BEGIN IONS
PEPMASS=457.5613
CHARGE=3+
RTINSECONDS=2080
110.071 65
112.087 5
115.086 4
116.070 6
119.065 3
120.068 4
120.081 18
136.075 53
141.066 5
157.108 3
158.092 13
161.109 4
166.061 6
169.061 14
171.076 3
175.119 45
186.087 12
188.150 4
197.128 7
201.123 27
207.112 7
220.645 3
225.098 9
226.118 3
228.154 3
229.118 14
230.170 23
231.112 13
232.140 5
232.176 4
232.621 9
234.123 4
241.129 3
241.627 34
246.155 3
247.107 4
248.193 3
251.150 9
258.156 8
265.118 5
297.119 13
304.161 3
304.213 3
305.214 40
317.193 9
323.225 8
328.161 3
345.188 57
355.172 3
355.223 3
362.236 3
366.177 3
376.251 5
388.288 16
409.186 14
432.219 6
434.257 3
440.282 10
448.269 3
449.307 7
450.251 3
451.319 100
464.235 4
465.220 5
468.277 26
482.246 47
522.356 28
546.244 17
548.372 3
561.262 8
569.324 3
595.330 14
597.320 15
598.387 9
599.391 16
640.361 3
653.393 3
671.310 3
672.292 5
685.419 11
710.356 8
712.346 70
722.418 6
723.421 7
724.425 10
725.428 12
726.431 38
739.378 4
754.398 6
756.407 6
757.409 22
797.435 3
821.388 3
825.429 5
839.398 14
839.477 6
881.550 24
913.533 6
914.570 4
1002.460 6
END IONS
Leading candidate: [TMTpro]-YEDIHSM[Oxidation]R (confidence 0.98)
PTMs: a TMTpro tag on the N-terminus and oxidation on M7; Precursor mass error: -0.0 ppm; Explained intensity: 43%; Backbone bonds with an ion: 6 of 7; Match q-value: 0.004; Protein match: TBC1 domain family member 8B (Tbc1d8b, A3KGB4); Organism: Mus musculus
Marked peaks: y1 at 175.119, y3 at 409.186, y4 at 546.244, b1 at 468.277, b2 at 597.320, b3 at 712.346, b4 at 825.429, y1-H2O at 157.108, y1-NH3 at 158.092, y2-CH4SO at 258.156, y3-CH4SO at 345.188, y4-CH4SO at 482.246, y5-CH4SO at 595.330, y6-CH4SO at 710.356, y7-CH4SO at 839.398, a1 at 440.282, a2 at 569.324, a4 at 797.435, internal DIH at 366.177, imm H at 110.071, imm R-NH3 at 112.087, imm Y at 136.075, intact tag at 305.214

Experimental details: This sample is of Mus musculus origin. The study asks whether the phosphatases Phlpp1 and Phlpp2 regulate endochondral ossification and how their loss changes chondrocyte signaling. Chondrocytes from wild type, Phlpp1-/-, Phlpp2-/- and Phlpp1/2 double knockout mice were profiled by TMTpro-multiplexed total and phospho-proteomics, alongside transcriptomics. Experimental condition: material: chondrocytes; extract: total protein (unenriched); fraction: 03. The digestion used trypsin. Instrument: Orbitrap Fusion Lumos.